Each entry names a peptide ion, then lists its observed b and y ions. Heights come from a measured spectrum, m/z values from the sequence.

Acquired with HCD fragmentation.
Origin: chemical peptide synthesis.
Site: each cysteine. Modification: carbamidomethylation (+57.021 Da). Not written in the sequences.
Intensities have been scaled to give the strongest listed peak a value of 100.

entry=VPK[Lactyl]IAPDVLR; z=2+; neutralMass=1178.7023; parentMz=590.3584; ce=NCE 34
Ion m/z | relative abundance | annotation
----- | ----- | -----
175.119 | 34.8 | y1+
197.128 | 8.7 | b2+
288.203 | 2.1 | y2+
300.179 | 0.6 | y5++
387.271 | 21.9 | y3+
392.240 | 0.5 | y7++
397.226 | 0.3 | b7++
397.245 | 34.9 | b3+
492.298 | 4.8 | y8++
502.298 | 1.4 | y4+
510.329 | 5.4 | b4+
540.824 | 100.0 | y9++
581.366 | 3.3 | b5+
599.351 | 41.3 | y5+
670.388 | 70.5 | y6+
783.472 | 94.0 | y7+
793.445 | 3.1 | b7+
983.588 | 49.9 | y8+
1080.641 | 8.3 | y9+

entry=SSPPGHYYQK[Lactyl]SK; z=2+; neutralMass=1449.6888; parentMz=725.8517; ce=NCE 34
Ion m/z | relative abundance | annotation
----- | ----- | -----
147.113 | 4.0 | y1+
175.071 | 2.7 | b2+
234.145 | 8.5 | y2+
272.124 | 0.6 | b3+
369.177 | 0.8 | b4+
434.261 | 6.4 | y3+
513.256 | 6.7 | y7++
541.767 | 2.9 | y8++
562.320 | 3.2 | y4+
563.257 | 1.0 | b6+
590.293 | 22.7 | y9++
638.820 | 100.0 | y10++
682.336 | 1.6 | y11++
725.383 | 8.2 | y5+
888.446 | 11.3 | y6+
1017.442 | 1.1 | b9+
1025.505 | 4.7 | y7+
1082.526 | 9.2 | y8+
1179.579 | 27.7 | y9+
1217.559 | 1.5 | b10+
1276.632 | 3.8 | y10+

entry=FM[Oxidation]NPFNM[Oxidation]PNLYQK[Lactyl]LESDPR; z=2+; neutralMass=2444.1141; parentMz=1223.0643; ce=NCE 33
Ion m/z | relative abundance | annotation
----- | ----- | -----
175.119 | 7.3 | y1+
272.172 | 100.0 | y2+
295.111 | 8.5 | b2+
387.199 | 0.6 | y3+
409.154 | 6.1 | b3+
474.231 | 1.9 | y4+
506.207 | 6.0 | b4+
603.273 | 3.3 | y5+
653.275 | 1.3 | b5+
716.357 | 4.2 | y6+
766.391 | 1.5 | y12++
767.318 | 1.1 | b6+
914.354 | 2.8 | b7+
916.473 | 4.3 | y7+
1018.991 | 1.8 | y16++
1044.532 | 4.6 | y8+
1207.595 | 5.9 | y9+
1320.679 | 2.4 | y10+
1434.722 | 1.6 | y11+
1531.775 | 21.5 | y12+
1678.811 | 1.9 | y13+
1792.853 | 1.2 | y14+

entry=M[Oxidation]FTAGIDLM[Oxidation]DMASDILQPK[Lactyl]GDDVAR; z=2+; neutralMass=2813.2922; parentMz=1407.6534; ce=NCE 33
Ion m/z | relative abundance | annotation
----- | ----- | -----
175.119 | 37.3 | y1+
295.111 | 8.6 | b2+
345.224 | 14.2 | y3+
460.251 | 16.1 | y4+
929.469 | 100.0 | y8+
1057.527 | 15.6 | y9+
1170.611 | 11.7 | y10+
1485.754 | 11.6 | y13+
1556.792 | 15.4 | y14+
1687.832 | 13.9 | y15+
1802.859 | 14.6 | y16+

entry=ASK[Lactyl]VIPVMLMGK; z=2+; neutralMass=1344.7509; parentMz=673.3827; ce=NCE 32
Ion m/z | relative abundance | annotation
----- | ----- | -----
147.113 | 17.0 | y1+
204.134 | 16.1 | y2+
334.703 | 3.3 | b6++
335.175 | 16.1 | y3+
359.193 | 51.9 | b3+
388.214 | 9.3 | y7++
448.259 | 9.6 | y4+
458.261 | 31.5 | b4+
571.345 | 3.7 | b5+
579.299 | 14.6 | y5+
594.348 | 2.6 | y10++
637.864 | 2.4 | y11++
775.420 | 100.0 | y7+
888.505 | 47.9 | y8+
987.573 | 26.8 | y9+
1187.689 | 4.2 | y10+

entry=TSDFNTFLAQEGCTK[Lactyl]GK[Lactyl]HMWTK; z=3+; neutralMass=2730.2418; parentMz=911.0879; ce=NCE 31
Ion m/z | relative abundance | annotation
----- | ----- | -----
147.113 | 95.8 | y1+
189.087 | 81.7 | b2+
248.160 | 55.2 | y2+
283.144 | 9.1 | y4++
304.114 | 100.0 | b3+
434.240 | 58.4 | y3+
451.182 | 42.0 | b4+
565.225 | 29.4 | b5+
565.280 | 27.2 | y4+
580.300 | 15.8 | y8++
702.339 | 60.0 | y5+
813.341 | 4.9 | b7+
902.455 | 4.0 | y6+
926.425 | 4.7 | b8+
959.477 | 74.3 | y7+
1159.593 | 53.1 | y8+
1260.641 | 13.5 | y9+
1477.693 | 29.2 | y11+